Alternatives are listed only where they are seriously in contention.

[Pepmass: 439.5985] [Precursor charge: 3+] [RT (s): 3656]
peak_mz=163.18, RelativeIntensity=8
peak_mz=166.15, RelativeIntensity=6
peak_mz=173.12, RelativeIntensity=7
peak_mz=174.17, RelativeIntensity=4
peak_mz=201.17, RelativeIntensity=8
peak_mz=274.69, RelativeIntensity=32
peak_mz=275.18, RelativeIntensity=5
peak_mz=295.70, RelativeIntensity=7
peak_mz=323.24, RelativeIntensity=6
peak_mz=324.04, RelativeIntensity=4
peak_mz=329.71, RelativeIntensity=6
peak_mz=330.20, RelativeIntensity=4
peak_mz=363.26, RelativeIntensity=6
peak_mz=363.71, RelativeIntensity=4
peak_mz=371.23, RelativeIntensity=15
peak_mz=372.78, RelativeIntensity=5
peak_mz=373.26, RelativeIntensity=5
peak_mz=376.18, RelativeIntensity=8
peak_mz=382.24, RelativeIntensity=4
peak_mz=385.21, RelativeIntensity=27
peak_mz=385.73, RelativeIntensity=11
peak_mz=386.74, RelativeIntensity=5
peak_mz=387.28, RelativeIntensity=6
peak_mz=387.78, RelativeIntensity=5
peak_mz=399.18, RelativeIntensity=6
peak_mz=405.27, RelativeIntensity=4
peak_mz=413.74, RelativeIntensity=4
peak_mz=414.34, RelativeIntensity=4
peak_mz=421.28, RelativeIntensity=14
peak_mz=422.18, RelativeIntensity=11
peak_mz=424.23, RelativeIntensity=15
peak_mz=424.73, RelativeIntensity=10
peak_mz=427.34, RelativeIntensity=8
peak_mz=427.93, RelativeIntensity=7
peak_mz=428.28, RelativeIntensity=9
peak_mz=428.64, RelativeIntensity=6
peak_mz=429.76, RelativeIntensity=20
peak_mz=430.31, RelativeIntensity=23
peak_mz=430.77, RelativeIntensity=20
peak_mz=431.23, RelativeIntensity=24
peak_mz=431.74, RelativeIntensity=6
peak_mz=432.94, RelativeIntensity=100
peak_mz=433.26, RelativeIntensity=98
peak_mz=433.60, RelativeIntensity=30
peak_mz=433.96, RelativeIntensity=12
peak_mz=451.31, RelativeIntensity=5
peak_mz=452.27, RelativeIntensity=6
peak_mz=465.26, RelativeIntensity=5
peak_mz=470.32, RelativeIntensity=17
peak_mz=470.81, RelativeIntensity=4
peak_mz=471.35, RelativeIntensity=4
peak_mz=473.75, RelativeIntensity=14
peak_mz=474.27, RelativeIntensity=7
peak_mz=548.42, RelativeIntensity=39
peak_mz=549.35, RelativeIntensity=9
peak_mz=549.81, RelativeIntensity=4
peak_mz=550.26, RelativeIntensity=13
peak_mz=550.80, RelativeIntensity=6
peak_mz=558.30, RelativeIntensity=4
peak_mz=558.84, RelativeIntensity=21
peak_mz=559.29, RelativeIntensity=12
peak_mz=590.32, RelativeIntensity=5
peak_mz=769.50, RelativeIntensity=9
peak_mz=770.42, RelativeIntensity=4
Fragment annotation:
y1	451.31
y2	548.42
y2 2+	274.69
y5 2+	424.23
y6 2+	473.75
y8 2+	558.84
b2	201.17
b4	371.23
b5	470.32
b8	769.50
b8 2+	385.21
a2	173.12
y2 isotope	549.35
b8 isotope	770.42
ID: TVGIVGNQPK[iTRAQ8plex] 98%
PTMs: an iTRAQ 8-plex tag on K10 | Molecular formula: C51[13C]7H101N16[15N]O17 | Calculated monoisotopic mass: 1315.7767 Da | Mass error: -2.3 ppm | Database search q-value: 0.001 | Source protein: Propionyl-CoA carboxylase beta chain, mitochondrial (PCCB, P05166) | Residues: 351-360 | Precursor neutral mass: 1315.774 Da

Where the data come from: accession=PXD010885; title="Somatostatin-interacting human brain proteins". The sample was taken from Homo sapiens. Sample conditions: material: brain frontal lobe extract; clinical group: non-dementia postmortem; extract: streptavidin affinity capture eluate with biotinylated somatostatin peptide baits; mixed baits: SST28, SST14, SST14Δ7–10 control. Digestion enzyme: trypsin. Fragmentation by CID; spectra measured on Orbitrap Fusion ETD. MS2 resolution: low (0.5 m/z tolerance).